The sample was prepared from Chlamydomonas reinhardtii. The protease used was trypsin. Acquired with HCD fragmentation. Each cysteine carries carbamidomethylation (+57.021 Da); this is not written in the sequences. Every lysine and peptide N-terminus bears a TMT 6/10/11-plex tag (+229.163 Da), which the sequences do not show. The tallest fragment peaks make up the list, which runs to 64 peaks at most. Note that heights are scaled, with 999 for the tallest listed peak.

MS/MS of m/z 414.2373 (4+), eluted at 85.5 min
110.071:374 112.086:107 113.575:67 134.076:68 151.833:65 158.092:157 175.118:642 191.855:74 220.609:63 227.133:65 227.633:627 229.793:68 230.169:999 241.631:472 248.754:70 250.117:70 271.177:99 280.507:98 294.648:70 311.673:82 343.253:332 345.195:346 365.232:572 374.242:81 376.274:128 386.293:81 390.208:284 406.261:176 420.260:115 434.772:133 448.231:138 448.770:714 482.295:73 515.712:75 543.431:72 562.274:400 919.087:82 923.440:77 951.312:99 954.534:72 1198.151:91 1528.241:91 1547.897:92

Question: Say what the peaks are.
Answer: {"175.118": "y1+ +R", "448.231": "y3+ +CI", "562.274": "y4+ +N", "345.195": "b1+ +D", "241.631": "b2++ +H", "420.260": "b3++ +K", "280.507": "b3+++", "448.770": "b4++ +G", "158.092": "y1-NH3+", "271.177": "y2-NH3+", "110.071": "immonium H", "112.086": "immonium R-NH3", "230.169": "cleaved tag"}

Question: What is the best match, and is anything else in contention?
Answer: DHKGPVNCIR
Match confidence: 99%

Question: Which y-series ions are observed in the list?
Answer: y1, y3 and y4.

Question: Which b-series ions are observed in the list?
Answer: b1, b2, b3 and b4.

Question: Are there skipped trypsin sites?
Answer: Cleavage did not occur after K3; the total is 1.